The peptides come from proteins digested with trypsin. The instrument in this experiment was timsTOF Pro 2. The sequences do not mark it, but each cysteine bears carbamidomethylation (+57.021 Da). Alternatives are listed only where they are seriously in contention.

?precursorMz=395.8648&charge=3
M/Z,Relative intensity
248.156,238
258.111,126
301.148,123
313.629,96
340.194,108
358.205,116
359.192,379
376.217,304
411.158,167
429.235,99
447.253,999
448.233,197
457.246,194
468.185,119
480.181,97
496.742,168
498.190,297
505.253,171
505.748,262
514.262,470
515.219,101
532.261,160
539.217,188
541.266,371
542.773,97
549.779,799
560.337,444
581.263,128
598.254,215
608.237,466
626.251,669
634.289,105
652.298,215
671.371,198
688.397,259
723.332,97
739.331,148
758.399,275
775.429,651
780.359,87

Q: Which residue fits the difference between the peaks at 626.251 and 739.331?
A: The gap is 113.080, which matches leucine or isoleucine (L/I), residue mass 113.084.

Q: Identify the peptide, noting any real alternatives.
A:
1) SADHSQIAQTK | 99%

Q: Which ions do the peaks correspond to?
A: [(447.253, "y4+"), (549.779, "y10++"), (626.251, "b6+"), (775.429, "y7+"), (514.262, "y9++"), (608.237, "b6-H2O+"), (560.337, "y5+"), (359.192, "y3-NH3+"), (541.266, "y10-NH3++"), (376.217, "y3+"), (498.190, "b5+"), (758.399, "y7-NH3+"), (505.748, "y9-NH3++"), (688.397, "y6+"), (248.156, "y2+"), (598.254, "a6+"), (671.371, "y6-NH3+"), (448.233, "y8-NH3++"), (505.253, "y9-H2O++"), (411.158, "b4+"), (739.331, "b7+"), (301.148, "internal AQT"), (468.185, "internal DHSQ"), (358.205, "y3-H2O+"), (480.181, "b5-H2O+"), (313.629, "b6++")]

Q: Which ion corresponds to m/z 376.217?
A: Identity of m/z 376.217: y3+ - the last 3 residues (QTK), charge 1+.

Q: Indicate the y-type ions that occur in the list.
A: y2, y3, y4, y5, y6, y7, y9 and y10.

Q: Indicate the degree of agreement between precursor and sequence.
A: Calculation gives m/z 395.8668, hence an error of -5.0 ppm.

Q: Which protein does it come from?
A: Major capsid protein (14, Q9B0A7), residues 4 to 14.